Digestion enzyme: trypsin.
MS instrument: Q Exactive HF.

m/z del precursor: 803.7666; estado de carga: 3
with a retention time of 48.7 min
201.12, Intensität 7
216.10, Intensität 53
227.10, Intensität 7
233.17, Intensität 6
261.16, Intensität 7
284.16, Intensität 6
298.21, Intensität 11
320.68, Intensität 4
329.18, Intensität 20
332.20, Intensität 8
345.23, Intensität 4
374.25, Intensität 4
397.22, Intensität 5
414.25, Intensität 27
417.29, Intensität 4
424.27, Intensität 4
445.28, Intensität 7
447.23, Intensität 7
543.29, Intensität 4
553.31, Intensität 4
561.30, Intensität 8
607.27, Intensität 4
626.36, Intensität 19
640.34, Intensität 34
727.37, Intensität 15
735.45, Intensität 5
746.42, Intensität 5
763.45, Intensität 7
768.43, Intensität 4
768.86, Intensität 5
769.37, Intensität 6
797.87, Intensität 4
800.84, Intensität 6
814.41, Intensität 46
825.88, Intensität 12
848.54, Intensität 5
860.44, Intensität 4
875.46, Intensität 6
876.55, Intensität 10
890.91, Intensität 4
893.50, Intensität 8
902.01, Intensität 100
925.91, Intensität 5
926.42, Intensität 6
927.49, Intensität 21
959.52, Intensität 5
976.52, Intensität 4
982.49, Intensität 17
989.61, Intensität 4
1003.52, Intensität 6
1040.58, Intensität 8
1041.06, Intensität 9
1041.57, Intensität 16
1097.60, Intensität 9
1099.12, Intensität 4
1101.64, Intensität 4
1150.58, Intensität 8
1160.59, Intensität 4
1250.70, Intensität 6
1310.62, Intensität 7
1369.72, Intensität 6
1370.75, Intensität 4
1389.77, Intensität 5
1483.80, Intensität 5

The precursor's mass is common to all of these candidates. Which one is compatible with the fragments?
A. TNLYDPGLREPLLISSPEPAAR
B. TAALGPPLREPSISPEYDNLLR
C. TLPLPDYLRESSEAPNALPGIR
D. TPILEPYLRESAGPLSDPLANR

A - TNLYDPGLREPLLISSPEPAAR. b and y ions matched to peaks: 18 for A, 1 for B, 1 for C and 1 for D.

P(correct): 99%
Annotated peaks: y4 at 414.25, y5 at 543.29, y6 at 640.34, y6++ at 320.68, y7 at 727.37, y8 at 814.41, y9 at 927.49, y10 at 1040.58, y12 at 1250.70, y14++ at 768.43, y17++ at 902.01, y18++ at 959.52, y19++ at 1041.06, y20++ at 1097.60, b2 at 216.10, b3 at 329.18, b5 at 607.27, b12 at 1369.72, y4-NH3 at 397.22, y17-NH3++ at 893.50, IS internal at 201.12, EP internal at 227.10, PGLR internal at 424.27, PGLRE internal at 553.31, y19++ isotope at 1041.57